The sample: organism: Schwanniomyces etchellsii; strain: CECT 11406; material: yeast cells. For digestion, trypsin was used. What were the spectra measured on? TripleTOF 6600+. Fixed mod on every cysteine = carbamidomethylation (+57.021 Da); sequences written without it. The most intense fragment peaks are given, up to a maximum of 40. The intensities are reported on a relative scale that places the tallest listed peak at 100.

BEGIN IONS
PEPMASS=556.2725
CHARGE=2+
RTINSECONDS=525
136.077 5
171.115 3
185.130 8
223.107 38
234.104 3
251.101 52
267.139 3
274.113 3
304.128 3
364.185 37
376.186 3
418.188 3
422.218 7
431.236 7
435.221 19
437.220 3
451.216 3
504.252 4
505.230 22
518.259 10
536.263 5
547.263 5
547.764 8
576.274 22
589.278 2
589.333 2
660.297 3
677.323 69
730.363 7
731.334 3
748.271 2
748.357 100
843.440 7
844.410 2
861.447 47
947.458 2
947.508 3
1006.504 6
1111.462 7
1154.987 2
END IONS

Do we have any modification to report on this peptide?
No reportable modification.

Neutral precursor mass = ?
Neutral mass: 1110.530 Da; formula: (m/z − 1.00728) × 2.

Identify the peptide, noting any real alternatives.
SYIATASQDR
Match confidence: high, 99%

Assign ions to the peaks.
505.230 y4
576.274 y5
677.323 y6
748.357 y7
861.447 y8
251.101 b2
364.185 b3
435.221 b4
536.263 b5
660.297 y6-NH3
731.334 y7-NH3
843.440 y8-H2O
844.410 y8-NH3
422.218 y8-H2O++
1006.504 y9-H2O
504.252 y9-NH3++
518.259 b5-H2O
223.107 a2
547.263 prec-H2O++
547.764 prec-NH3++
185.130 int. IA
136.077 imm. Y